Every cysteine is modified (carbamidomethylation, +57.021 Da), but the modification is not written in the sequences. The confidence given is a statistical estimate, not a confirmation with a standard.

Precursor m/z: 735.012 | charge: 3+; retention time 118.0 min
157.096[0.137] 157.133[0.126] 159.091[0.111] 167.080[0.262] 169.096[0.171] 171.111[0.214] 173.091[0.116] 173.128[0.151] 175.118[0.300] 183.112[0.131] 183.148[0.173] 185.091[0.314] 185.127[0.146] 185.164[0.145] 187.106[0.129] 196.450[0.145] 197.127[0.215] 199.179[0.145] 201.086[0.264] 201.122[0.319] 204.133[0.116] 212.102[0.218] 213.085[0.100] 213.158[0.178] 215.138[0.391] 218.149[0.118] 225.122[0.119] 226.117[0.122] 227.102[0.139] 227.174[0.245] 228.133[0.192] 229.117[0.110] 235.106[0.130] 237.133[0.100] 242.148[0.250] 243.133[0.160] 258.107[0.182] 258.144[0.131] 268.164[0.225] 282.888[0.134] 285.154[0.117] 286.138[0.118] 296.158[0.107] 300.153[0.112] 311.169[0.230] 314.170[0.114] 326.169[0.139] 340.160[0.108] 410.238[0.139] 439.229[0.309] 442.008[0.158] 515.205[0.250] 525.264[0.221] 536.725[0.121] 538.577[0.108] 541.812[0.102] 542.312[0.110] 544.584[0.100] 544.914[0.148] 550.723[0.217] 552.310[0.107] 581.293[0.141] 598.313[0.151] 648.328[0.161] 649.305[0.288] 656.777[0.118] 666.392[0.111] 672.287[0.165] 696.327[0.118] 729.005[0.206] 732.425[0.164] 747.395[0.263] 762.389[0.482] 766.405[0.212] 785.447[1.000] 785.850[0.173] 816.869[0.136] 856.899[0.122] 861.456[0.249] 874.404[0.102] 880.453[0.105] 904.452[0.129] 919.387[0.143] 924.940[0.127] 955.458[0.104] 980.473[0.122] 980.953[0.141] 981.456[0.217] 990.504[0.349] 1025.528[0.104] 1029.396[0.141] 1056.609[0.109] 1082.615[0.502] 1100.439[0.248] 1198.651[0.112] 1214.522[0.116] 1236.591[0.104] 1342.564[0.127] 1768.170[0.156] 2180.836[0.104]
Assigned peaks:
175.12 → y1+
649.31 → y5+
762.39 → y6+
861.46 → y7+
990.50 → y8+
169.10 → b2+
226.12 → b3+
1029.40 → b9+
515.21 → b9++
1100.44 → b10+
550.72 → b10++
1342.56 → b12+
729.01 → p-H2O+++
Top hit: APGQRECDDAIEVLNSCIR
Reliability: firm
PTMs: only the fixed ones
Formula: C88H147N29O33S2
Share of listed intensity explained: 18%
Backbone bonds with an ion: 9 of 18
Organism: Sparus aurata
Observed mass: 2202.014 Da
Order not fixed by the main ion series: A1-P2, Q4-D9, N15-I18

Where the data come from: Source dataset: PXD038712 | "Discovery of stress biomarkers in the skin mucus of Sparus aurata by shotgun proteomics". The sample derives from Sparus aurata. Protease for the digest: trypsin. Mass spectrometer: Q Exactive.